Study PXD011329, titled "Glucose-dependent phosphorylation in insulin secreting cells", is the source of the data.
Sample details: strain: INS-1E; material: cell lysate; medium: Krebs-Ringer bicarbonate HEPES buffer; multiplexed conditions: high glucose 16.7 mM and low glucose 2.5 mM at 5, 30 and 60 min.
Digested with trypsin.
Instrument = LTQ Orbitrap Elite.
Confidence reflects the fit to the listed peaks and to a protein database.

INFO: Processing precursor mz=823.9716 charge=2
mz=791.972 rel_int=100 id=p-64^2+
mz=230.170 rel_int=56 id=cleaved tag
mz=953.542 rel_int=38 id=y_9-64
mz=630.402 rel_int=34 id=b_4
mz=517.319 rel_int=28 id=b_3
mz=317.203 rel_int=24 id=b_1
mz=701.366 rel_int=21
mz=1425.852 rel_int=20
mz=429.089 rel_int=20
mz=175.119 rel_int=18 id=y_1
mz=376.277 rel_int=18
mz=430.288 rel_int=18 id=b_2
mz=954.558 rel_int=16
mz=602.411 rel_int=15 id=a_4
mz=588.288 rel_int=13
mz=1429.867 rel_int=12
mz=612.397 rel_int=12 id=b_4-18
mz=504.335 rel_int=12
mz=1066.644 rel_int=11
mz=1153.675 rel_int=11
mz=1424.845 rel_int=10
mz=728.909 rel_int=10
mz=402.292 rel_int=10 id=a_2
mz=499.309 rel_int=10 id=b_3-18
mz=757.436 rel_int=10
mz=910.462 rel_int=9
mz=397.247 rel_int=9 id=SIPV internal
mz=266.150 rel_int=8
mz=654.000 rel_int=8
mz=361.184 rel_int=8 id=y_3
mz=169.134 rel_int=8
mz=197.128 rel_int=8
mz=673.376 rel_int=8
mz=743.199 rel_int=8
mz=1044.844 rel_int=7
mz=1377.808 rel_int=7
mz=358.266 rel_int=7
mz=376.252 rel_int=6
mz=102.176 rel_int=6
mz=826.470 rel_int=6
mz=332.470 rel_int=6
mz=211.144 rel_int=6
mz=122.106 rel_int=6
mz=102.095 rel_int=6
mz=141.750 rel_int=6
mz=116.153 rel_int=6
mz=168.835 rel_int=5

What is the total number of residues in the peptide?
13 residues long.

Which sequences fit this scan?
[+229.1629]-SLSIPVSLLM[+15.9949]GER 99%